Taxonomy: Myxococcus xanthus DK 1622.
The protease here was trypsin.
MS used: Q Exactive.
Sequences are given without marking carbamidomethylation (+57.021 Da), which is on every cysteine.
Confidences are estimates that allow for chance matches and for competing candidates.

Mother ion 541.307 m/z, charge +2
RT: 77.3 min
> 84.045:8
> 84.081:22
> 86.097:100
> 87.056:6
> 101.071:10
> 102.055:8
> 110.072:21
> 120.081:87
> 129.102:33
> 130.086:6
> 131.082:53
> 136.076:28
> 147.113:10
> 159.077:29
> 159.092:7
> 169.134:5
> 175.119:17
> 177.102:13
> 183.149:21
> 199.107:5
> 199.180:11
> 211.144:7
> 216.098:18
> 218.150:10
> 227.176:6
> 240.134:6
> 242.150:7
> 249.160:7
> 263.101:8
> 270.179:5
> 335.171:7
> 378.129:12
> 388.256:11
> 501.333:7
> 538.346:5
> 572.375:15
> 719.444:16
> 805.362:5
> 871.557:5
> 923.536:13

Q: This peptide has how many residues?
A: Its length is 11 residues.

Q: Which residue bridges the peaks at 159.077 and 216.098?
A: Here the gap is 57.021, a match for glycine (G) with its residue mass of 57.021.

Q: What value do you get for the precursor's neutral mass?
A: By the relation M = (m/z − 1.00728) × 2, M is 1080.599 Da.

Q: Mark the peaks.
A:
m/z 147.113: y1
m/z 218.150: y2
m/z 388.256: y4
m/z 572.375: y6
m/z 719.444: y7
m/z 923.536: y9
m/z 159.077: b2
m/z 216.098: b3
m/z 129.102: y1-H2O
m/z 130.086: y1-NH3
m/z 131.082: a2
m/z 242.150: int. ALG
m/z 84.081: immonium K-NH3
m/z 86.097: immonium L/I
m/z 120.081: immonium F

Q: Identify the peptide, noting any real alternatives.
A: SAGFFALGLAK, secure

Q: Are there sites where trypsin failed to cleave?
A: There are none.

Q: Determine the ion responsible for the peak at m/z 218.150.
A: At m/z 218.150 the ion is y2, which denotes the last 2 residues (AK), charge 1+.

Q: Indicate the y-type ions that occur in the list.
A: y1, y2, y4, y6, y7 and y9.